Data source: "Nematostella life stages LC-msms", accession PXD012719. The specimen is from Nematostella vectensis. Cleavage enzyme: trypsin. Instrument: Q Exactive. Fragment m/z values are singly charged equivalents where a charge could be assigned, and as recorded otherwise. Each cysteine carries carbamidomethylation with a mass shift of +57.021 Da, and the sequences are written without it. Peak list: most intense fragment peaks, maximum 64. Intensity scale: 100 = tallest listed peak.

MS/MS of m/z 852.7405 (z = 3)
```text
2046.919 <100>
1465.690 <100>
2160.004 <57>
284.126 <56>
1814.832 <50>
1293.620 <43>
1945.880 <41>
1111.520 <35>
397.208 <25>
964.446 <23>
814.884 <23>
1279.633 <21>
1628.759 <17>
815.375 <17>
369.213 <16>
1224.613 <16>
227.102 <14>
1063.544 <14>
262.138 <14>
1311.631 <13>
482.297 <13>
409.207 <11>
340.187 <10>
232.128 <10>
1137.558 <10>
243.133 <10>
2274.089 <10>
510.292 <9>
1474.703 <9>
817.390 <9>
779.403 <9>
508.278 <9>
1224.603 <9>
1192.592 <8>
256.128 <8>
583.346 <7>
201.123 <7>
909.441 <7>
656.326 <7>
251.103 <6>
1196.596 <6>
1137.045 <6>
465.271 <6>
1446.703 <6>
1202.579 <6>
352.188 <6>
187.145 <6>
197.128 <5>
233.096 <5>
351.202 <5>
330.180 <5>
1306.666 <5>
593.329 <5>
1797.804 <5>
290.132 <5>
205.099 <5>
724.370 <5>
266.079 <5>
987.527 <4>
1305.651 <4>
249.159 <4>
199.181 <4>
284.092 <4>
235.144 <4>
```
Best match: GPELLTMW(ox)FGESEANVRDVFDK
Chance of being right: 95%
Mods: oxidation on W8
Precursor mass error: -0.2 ppm
Neutral mass: 2555.200 Da
Order not shown by the fragments: G1-E3, W8-F9, G10-E11, A14-V16, R17-D18, D21-K22
Explained peaks: [(205.099, "internal-TM-CO"), (227.102, "internal-PE"), (233.096, "internal-TM"), (243.133, "internal-EL"), (256.128, "a3"), (262.138, "y2"), (284.126, "b3"), (340.187, "internal-PEL"), (369.213, "a4"), (397.208, "b4"), (409.207, "y3"), (482.297, "a5"), (508.278, "y4"), (510.292, "b5"), (593.329, "b6-H2O"), (724.370, "b7-H2O"), (779.403, "y6"), (964.446, "y16-H2O 2+"), (1063.544, "y9"), (1137.045, "y19 2+"), (1192.592, "y10"), (1279.633, "y11"), (1465.690, "y13"), (1797.804, "y15-NH3"), (1814.832, "y15"), (1945.880, "y16"), (2046.919, "y17"), (2160.004, "y18")]